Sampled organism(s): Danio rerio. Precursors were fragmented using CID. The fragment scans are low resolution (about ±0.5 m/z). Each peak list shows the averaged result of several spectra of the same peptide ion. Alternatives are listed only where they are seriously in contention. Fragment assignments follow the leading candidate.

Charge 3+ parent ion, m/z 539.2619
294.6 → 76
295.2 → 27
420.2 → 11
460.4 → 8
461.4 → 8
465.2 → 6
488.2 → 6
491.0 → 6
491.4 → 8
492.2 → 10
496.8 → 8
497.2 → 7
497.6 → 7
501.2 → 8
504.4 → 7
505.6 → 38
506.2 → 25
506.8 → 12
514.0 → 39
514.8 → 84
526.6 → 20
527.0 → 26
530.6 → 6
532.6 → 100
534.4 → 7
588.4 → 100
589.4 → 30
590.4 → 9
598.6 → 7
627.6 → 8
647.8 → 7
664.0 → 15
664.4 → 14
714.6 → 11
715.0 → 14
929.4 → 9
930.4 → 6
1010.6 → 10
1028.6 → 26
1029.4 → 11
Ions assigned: y4 (420.2) | y5 +A (491.4) | y6 +P (588.4) | y6++ (294.6) | y9++ +YAV (461.4) | y10++ +A (496.8) | y13++ +SQS (647.8) | b9 (929.4) | b9++ (465.2) | b10 +V (1028.6) | b10++ (514.8) | b13++ +PAG (627.6) | b10-H2O++ (505.6) | y6 iso1 (589.4) | b9 iso1 (930.4) | b10 iso1 (1029.4)
Likeliest peptide: GYTSQSAYAVPAGSTR (very likely, 90%)
Molecular formula: C69H106N20O25 | Calculated monoisotopic mass: 1614.7638 Da | Order not fixed by the main ion series: G1-T3, S4-S6, Y8-A9, S14-R16